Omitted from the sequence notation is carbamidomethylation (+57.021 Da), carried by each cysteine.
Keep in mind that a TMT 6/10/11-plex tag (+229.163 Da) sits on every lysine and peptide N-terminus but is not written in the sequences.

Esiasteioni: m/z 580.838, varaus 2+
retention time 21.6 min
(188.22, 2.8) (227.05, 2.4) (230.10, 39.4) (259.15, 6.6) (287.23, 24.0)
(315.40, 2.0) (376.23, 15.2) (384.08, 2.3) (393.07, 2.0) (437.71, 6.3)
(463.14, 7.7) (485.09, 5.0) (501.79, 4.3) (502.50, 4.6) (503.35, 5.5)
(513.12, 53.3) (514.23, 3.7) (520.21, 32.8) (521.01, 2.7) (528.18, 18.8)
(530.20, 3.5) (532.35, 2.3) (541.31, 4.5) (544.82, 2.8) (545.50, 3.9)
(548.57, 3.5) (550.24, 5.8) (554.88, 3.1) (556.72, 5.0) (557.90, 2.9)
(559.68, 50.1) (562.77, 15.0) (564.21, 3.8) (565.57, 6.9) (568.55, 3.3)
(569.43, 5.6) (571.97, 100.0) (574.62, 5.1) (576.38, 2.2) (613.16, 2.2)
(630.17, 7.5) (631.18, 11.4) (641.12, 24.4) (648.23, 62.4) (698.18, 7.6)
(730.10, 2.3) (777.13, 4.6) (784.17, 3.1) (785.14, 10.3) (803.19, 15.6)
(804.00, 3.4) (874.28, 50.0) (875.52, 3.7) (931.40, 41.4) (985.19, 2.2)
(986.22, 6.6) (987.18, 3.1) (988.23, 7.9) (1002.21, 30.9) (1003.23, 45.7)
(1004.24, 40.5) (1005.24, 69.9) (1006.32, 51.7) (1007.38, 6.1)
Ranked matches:
1. GPEQGSK	99%
Explained intensity: 44%
Cleavages seen: 6 of 6
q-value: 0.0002
Source protein: Adenomatous polyposis coli protein 2 (Apc2, Q9Z1K7)
Location: 1579-1585
Species: Mus musculus
Precursor neutral mass: 1159.661 Da
Order taken from the database: none
Identified fragments: a1 259.15 | b1 287.23 | y1 376.23 | b2 384.08 | y6++ 437.71 | y2 463.14 | a3 485.09 | b3 513.12 | b3 13C 514.23 | y3 520.21 | precursor-H2O++ 571.97 | a4 613.16 | y4-H2O 630.17 | y4-NH3 631.18 | b4 641.12 | y4 648.23 | b5 698.18 | b6 785.14 | y6 874.28

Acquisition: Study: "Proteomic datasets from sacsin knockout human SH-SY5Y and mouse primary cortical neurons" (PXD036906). This one is from Mus musculus. Protease: trypsin. Method used for fragmentation: CID. The fragment scans are low resolution (about ±0.5 m/z).